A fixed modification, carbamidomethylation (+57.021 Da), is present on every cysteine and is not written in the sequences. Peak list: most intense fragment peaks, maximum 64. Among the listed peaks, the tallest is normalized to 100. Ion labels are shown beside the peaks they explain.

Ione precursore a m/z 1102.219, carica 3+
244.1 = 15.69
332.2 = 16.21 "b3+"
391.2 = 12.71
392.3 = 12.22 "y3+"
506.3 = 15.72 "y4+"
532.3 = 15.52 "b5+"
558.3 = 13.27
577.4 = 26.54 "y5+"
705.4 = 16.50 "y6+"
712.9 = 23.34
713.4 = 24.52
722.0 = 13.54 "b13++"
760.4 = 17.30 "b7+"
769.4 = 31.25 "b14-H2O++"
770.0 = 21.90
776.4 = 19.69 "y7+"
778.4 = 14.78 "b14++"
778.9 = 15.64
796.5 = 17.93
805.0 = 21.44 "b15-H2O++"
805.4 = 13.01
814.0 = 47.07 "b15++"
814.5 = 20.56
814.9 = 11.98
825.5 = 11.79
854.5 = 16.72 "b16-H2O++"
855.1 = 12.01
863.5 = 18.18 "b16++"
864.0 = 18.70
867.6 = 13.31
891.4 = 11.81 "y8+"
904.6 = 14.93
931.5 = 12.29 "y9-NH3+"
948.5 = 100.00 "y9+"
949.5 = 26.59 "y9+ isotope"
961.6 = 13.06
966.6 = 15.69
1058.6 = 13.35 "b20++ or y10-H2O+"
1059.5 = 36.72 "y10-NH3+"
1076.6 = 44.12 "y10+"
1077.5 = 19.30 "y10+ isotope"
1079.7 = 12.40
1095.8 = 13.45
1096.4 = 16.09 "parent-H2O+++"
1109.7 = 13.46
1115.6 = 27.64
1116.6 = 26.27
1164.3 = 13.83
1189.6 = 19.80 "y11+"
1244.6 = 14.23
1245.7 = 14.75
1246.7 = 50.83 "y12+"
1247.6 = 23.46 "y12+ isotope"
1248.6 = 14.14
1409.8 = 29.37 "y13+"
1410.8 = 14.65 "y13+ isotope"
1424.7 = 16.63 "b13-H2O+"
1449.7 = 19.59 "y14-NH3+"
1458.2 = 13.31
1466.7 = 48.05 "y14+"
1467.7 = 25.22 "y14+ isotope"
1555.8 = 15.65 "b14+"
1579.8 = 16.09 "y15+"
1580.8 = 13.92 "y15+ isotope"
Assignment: DTDISLDPIKDQTIAVIGYGIQGDAQANNMK
Confidence: confident
Formula: C141H230N38O51S
Theoretical neutral mass: 3303.6293 Da
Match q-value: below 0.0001
Protein match: Ketol-acid reductoisomerase (NADP(+)) (ilvC, A9A2E4)
Neutral mass: 3303.635 Da
Order not fixed by the main ion series: D1-D3, I4-S5, L6-D7, P8-T13, N29-K31

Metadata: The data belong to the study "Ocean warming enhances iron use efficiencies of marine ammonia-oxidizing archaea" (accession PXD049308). The sample analysed here came from Nitrosopumilus maritimus SCM1. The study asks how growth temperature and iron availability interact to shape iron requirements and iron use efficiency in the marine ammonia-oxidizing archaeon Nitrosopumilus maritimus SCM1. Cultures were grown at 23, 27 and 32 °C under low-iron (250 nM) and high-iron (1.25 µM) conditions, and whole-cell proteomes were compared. Protein digestion was performed with trypsin. These spectra were measured on Orbitrap Fusion. Low-resolution MS/MS; allow 0.5 m/z on fragment masses.